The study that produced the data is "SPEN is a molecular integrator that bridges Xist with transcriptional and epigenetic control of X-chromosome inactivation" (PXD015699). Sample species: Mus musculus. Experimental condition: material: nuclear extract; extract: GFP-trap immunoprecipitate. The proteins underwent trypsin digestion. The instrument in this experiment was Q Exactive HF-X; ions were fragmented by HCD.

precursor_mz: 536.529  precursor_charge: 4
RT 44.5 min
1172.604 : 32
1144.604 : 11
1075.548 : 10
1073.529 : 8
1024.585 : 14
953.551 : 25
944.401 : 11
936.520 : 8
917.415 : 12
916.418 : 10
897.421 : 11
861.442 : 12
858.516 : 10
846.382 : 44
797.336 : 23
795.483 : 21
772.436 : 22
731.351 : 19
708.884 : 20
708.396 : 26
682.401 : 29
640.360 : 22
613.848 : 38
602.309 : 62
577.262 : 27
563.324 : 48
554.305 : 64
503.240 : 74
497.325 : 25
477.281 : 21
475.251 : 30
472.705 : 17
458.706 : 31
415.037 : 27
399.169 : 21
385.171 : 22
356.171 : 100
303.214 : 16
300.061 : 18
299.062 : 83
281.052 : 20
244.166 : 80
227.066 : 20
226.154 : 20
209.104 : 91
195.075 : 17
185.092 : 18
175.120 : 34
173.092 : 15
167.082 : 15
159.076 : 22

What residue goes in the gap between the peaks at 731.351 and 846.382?
gap=115.031; residue=aspartate (D); residue mass=115.027

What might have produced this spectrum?
AHFFVEDATTASALKGVNHK
Est. probability: 99%
Other possibilities: nothing close

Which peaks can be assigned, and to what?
{"y5": 554.305, "y6": 682.401, "y7": 795.483, "y9": 953.551, "y9^2": 477.281, "y10": 1024.585, "y11^2": 563.324, "y12^2": 613.848, "b2": 209.104, "b3": 356.171, "b4": 503.240, "b5": 602.309, "b6": 731.351, "b7": 846.382, "b8": 917.415, "y9-NH3": 936.520, "y13-H2O^2": 640.360, "int(AS)": 159.076, "int(AT)": 173.092}

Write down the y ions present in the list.
y5, y6, y7, y9, y10, y11 and y12.